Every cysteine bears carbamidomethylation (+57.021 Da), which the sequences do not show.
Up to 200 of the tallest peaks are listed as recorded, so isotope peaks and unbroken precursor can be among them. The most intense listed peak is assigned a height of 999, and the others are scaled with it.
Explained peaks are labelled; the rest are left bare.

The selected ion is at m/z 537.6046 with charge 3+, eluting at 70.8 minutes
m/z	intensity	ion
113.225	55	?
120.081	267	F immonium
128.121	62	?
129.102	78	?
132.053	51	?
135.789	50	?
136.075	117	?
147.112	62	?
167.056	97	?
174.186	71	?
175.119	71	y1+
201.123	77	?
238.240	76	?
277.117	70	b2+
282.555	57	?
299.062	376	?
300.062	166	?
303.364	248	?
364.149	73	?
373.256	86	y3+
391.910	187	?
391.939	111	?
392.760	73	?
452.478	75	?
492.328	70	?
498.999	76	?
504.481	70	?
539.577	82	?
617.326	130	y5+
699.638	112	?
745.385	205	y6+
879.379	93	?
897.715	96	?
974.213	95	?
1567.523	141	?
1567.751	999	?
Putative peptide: FETFDILQDEVVR [good, 90%]
Formula: C73H111N17O24; Backbone bonds with an ion: 5 of 12; From protein: Putative glutaredoxin, grx (G4V9X6); Organism: Schistosoma mansoni; Neutral mass: 1609.792 Da

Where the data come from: organism=Schistosoma mansoni. Proteolytic enzyme: trypsin. The instrument was Q Exactive HF.